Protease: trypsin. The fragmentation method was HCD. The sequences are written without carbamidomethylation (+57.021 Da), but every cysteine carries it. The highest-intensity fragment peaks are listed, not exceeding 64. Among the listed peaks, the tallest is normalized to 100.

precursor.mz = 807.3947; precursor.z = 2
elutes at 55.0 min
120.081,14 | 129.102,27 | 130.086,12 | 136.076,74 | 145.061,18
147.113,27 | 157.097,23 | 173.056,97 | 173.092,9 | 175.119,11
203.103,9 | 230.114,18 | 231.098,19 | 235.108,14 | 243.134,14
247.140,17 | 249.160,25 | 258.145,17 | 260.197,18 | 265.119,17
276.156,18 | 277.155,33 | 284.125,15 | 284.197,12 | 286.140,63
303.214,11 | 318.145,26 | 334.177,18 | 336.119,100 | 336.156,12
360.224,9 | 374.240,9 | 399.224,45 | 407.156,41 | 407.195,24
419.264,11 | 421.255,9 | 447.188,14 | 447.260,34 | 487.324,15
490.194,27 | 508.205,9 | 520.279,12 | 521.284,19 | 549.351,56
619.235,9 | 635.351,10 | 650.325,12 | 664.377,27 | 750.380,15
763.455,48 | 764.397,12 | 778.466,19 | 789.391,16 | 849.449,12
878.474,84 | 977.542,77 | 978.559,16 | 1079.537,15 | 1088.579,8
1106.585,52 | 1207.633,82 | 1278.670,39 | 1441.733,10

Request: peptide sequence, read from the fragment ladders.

The precursor has m/z 807.3947 and charge 2+, which gives a neutral mass of 1612.775 Da.

y ladder from the C-terminus, baseline water + proton = 19.018:
y1 147.113: +128.095 = K
y2 303.214: +156.101 = R
y4 549.351: +246.137 = possibly F + V
y5 664.377: +115.026 = D
y7 878.474: +214.097 = possibly D + V
y8 977.542: +99.068 = V
y9 1106.585: +129.043 = E
y10 1207.633: +101.048 = T
y11 1278.670: +71.037 = A
y12 1441.733: +163.063 = Y
Going from the last y ion to the whole peptide (MH+): 172.05 = possibly D + G

From the N-terminus, the b series, with one proton (1.007) as its origin:
b? 173.056: +172.049 = possibly D + G
b? 336.119: +163.063 = Y
b? 407.156: +71.037 = A
b? 508.205: +101.049 = T

What the steps support is [172.049 Da]YATEV[214.097 Da]D[246.137 Da]RK; they leave the rest open.

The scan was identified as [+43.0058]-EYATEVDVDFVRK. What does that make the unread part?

172.049 Da is [+43.0058]-E, whose residues add up to 172.048.
214.097 Da is DV, whose residues add up to 214.095.
246.137 Da is FV, whose residues add up to 246.137.
Calculated mass 1612.773 Da; observed 1612.775 Da.

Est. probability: 99%
Assigned peaks:
120.081  immonium F
129.102  y1-H2O+
130.086  y1-NH3+
136.076  immonium Y
145.061  a1+
147.113  y1+
173.056  b1+
173.092  int AT
203.103  int TE-CO
231.098  int TE
235.108  int YA
303.214  y2+
318.145  int YAT-H2O
336.119  b2+
336.156  int YAT
407.156  b3+
490.194  b4-H2O+
508.205  b4+
549.351  y4+
619.235  b5-H2O+
664.377  y5+
878.474  y7+
977.542  y8+
1088.579  y9-H2O+
1106.585  y9+
1207.633  y10+
1278.670  y11+
1441.733  y12+